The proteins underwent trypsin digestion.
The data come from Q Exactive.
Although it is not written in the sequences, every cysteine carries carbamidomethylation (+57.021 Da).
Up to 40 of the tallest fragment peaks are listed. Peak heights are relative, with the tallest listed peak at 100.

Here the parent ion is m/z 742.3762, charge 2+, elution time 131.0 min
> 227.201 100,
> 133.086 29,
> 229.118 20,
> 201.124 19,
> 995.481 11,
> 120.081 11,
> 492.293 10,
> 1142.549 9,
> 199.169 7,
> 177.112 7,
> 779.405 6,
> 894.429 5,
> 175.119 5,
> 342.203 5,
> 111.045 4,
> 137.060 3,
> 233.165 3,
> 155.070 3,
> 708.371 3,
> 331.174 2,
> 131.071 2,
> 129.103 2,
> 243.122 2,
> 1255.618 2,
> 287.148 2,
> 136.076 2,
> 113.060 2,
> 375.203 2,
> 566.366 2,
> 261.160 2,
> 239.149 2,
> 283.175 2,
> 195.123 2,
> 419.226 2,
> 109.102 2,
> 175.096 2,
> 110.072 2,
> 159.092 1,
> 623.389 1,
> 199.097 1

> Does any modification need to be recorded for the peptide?
No reportable modification.

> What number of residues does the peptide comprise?
Number of residues: 13.

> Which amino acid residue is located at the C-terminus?
R = arginine.

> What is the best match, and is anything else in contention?
* DLLFTDATDGFLR, probability 0.99

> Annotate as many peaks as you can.
ion	m/z
b(2)	229.118
a(2)	201.124
y(9)	995.481
imm F	120.081
y(4)	492.293
y(10)	1142.549
y(7)	779.405
y(8)	894.429
y(1)	175.119
b(3)	342.203
y(6)	708.371

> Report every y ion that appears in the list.
y1, y4, y6, y7, y8, y9 and y10.

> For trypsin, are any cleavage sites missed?
Count: 0.

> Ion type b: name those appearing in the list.
b2 and b3.